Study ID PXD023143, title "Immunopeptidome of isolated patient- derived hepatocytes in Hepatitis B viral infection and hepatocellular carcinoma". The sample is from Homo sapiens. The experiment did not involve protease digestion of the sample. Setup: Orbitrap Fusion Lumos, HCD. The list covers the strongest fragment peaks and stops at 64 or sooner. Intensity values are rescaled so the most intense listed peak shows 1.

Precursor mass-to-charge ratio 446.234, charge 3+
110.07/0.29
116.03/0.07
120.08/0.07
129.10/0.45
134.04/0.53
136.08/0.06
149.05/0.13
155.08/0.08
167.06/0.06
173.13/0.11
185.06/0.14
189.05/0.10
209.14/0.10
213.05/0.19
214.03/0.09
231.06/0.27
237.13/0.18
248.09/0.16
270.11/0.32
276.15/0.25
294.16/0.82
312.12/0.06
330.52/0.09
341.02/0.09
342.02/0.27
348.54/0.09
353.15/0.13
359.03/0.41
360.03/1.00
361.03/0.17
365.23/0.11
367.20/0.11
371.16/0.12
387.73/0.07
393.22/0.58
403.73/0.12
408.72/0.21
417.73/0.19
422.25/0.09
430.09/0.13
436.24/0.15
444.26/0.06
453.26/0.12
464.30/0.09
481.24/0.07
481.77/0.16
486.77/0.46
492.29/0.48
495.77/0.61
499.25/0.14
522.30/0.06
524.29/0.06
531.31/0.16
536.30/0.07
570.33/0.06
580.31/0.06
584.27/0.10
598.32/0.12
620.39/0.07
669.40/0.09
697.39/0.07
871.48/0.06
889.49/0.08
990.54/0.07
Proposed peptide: GVHVVKPGDTVND (very high)
Chemical formula: C57H93N17O20 | Theoretical neutral mass: 1335.6783 Da | Backbone bonds with an ion: 9 of 12 | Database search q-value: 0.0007 | From protein: Immunoglobulin G-binding protein A (spa, P38507) | Location: 413-425 | Taxon: Staphylococcus aureus | Observed mass: 1335.680 Da
Annotated peaks:
110.07/0.29 [imm H]
116.03/0.07 [y1-H2O]
120.08/0.07 [?]
129.10/0.45 [a2]
134.04/0.53 [y1]
136.08/0.06 [?]
149.05/0.13 [?]
155.08/0.08 [internal PG]
167.06/0.06 [?]
173.13/0.11 [?]
185.06/0.14 [?]
189.05/0.10 [?]
209.14/0.10 [internal VH-CO]
213.05/0.19 [?]
214.03/0.09 [?]
231.06/0.27 [y2-NH3]
237.13/0.18 [internal VH]
248.09/0.16 [y2]
270.11/0.32 [internal PGD]
276.15/0.25 [b3-H2O]
294.16/0.82 [b3]
312.12/0.06 [?]
330.52/0.09 [?]
341.02/0.09 [?]
342.02/0.27 [?]
348.54/0.09 [?]
353.15/0.13 [?]
359.03/0.41 [?]
360.03/1.00 [?]
361.03/0.17 [?]
365.23/0.11 [a4]
367.20/0.11 [?]
371.16/0.12 [internal PGDT]
387.73/0.07 [b8^2+]
393.22/0.58 [b4]
403.73/0.12 [?]
408.72/0.21 [?]
417.73/0.19 [?]
422.25/0.09 [?]
430.09/0.13 [?]
436.24/0.15 [b9-H2O^2+]
444.26/0.06 [?]
453.26/0.12 [?]
464.30/0.09 [a5]
481.24/0.07 [?]
481.77/0.16 [?]
486.77/0.46 [b10-H2O^2+]
492.29/0.48 [b5]
495.77/0.61 [b10^2+]
499.25/0.14 [?]
522.30/0.06 [?]
524.29/0.06 [?]
531.31/0.16 [?]
536.30/0.07 [b11-H2O^2+]
570.33/0.06 [?]
580.31/0.06 [?]
584.27/0.10 [internal PGDTVN]
598.32/0.12 [?]
620.39/0.07 [b6]
669.40/0.09 [?]
697.39/0.07 [?]
871.48/0.06 [b9-H2O]
889.49/0.08 [b9]
990.54/0.07 [b10]